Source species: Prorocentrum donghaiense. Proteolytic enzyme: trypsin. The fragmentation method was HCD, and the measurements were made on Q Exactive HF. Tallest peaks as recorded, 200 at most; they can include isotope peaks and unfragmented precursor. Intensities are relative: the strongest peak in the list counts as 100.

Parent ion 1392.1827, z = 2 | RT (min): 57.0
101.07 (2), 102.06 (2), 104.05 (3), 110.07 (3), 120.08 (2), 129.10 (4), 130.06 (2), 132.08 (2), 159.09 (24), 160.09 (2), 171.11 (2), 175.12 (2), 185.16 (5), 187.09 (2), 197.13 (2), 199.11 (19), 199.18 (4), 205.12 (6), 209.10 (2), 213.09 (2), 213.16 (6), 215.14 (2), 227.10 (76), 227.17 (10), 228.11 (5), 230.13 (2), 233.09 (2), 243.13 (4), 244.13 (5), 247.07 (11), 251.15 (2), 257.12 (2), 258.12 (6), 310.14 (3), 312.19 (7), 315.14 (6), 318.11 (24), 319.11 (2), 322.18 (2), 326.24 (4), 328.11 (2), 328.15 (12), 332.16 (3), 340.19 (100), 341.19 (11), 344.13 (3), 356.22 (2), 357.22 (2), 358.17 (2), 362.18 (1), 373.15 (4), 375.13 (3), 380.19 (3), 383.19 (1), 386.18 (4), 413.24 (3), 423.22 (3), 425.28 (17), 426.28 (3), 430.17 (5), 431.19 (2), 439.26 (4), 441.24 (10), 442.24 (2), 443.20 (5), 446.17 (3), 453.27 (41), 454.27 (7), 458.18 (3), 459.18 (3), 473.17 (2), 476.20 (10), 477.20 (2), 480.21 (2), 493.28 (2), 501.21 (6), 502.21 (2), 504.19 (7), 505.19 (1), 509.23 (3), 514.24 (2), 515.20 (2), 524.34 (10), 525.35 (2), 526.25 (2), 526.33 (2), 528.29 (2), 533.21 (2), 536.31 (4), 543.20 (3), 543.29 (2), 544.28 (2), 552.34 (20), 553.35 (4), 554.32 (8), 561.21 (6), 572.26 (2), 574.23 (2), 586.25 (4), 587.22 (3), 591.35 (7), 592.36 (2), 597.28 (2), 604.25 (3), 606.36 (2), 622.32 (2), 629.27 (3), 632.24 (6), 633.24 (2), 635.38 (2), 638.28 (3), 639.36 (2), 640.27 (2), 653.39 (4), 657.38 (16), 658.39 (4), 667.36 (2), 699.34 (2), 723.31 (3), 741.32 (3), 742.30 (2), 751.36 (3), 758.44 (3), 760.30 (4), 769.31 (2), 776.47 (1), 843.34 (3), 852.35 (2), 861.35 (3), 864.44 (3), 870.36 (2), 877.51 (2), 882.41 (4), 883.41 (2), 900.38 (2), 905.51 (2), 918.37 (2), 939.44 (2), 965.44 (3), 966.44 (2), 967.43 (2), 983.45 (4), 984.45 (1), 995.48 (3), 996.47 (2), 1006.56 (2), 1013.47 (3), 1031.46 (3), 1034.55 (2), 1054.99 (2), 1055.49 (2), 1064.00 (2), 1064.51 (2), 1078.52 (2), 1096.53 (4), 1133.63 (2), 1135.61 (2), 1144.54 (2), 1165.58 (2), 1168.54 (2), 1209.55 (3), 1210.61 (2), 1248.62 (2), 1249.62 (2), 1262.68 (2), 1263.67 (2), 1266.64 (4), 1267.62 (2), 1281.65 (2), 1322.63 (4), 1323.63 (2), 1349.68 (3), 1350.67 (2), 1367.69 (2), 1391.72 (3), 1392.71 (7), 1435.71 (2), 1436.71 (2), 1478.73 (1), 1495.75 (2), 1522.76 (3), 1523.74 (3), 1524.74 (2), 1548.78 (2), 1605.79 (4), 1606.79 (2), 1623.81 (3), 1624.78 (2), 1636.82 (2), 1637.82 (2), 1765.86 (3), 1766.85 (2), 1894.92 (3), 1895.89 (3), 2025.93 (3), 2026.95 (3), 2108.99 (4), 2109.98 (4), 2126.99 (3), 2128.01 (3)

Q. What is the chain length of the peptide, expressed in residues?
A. A total of 25 residues.

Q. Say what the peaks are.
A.
  101.07 imm(Q)
  102.06 imm(E)
  104.05 imm(M)
  110.07 imm(H)
  159.09 imm(W)
  160.09 imm(W) M+1
  205.12 y2
  247.07 b2
  257.12 int GAQ
  310.14 int TPE-H2O
  315.14 int AWG
  318.11 b3
  319.11 b3 M+1
  322.18 int PEL-H2O
  326.24 int LLV
  328.15 int TPE
  340.19 int PEL
  341.19 int PEL M+1
  356.22 int LLE
  362.18 int LEH-H2O
  373.15 int DAW
  380.19 int LEH
  430.17 int DAWG
  441.24 int TPEL
  442.24 int TPEL M+1
  443.20 int WGAQ
  453.27 int PELL
  454.27 int PELL M+1
  476.20 a4
  477.20 a4 M+1
  493.28 int LLEH
  504.19 b4
  505.19 b4 M+1
  509.23 int EHLE
  533.21 a5
  543.20 b5-H2O
  552.34 int PELLV
  553.35 int PELLV M+1
  561.21 b5
  632.24 b6
  633.24 b6 M+1
  639.36 y6-H2O
  657.38 y6
  658.39 y6 M+1
  699.34 y12²⁺
  742.30 b7-H2O
  758.44 y7
  760.30 b7
  843.34 b8-H2O
  861.35 b8
  900.38 b9-H2O
  918.37 b9
  939.44 b17-NH3²⁺
  1013.47 b18²⁺
  1031.46 b10
  1054.99 b19-H2O²⁺
  1055.49 b19-H2O²⁺ M+1
  1064.00 b19²⁺
  1144.54 b11
  1168.54 b21-NH3²⁺
  1523.74 b14
  1524.74 b14 M+1
  1636.82 b15
  1637.82 b15 M+1
  1765.86 b16
  1766.85 b16 M+1
  1894.92 b17
  2025.93 b18
  2026.95 b18 M+1
  2108.99 b19-H2O
  2109.98 b19-H2O M+1
  2126.99 b19
  2128.01 b19 M+1

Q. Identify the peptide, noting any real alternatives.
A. MDAWGAQTGLLLEHLEEMTPELLVS, 0.99